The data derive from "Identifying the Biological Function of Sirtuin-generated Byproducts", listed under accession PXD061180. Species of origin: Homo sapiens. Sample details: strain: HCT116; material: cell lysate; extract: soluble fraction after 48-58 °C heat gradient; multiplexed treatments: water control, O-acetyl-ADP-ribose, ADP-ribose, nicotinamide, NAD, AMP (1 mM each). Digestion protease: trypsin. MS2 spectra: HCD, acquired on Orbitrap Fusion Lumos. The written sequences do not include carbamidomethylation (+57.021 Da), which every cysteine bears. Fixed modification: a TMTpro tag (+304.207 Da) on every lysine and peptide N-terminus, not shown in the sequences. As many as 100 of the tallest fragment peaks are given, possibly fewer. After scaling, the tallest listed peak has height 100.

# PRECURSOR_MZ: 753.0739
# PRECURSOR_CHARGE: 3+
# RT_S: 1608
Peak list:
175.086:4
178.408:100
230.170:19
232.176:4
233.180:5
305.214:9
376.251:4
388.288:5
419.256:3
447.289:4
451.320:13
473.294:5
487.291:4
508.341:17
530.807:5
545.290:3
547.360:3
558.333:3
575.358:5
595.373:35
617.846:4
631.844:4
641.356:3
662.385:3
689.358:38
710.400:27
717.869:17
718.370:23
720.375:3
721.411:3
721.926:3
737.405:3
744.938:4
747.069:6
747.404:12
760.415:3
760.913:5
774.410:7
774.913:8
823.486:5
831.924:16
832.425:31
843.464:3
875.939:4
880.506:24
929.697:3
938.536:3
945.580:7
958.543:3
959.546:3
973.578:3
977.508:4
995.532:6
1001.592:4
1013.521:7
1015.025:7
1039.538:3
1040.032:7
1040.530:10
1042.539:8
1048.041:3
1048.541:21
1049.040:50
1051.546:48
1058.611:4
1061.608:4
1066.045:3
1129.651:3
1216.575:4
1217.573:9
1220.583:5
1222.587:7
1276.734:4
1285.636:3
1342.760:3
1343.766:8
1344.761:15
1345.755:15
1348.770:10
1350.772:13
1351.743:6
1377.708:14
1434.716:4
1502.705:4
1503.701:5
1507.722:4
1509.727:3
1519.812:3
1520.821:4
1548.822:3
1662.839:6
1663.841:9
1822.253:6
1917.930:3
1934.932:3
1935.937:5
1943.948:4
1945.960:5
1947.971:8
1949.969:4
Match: NRPTSISW[Oxidation]DGLDSGK (confidence 90%)
Modifications: oxidation on W8
Formula: C85[13C]14H159N23[15N]4O32
Matched intensity: 39%
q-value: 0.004
Precursor neutral mass: 2256.200 Da
Residues whose order the peaks leave open: P3-I6
Labelled peaks: 451.320: y1; 508.341: y2; 595.373: y3; 710.400: y4; 823.486: y5; 880.506: y6; 995.532: y7; 419.256: b1; 575.358: b2; 973.578: b6; 487.291: b6++; 530.807: b7++; 631.844: b8++; 1377.708: b9; 689.358: b9++; 717.869: b10++; 774.410: b11++; 1662.839: b12; 831.924: b12++; 558.333: b2-NH3; 843.464: b5-NH3; 547.360: a2; 945.580: a6; 747.069: precursor-H2O+++; 747.404: precursor-NH3+++; 305.214: cleaved tag; 718.370: b10++ M+1; 774.913: b11++ M+1; 832.425: b12++ M+1; 1663.841: b12 M+1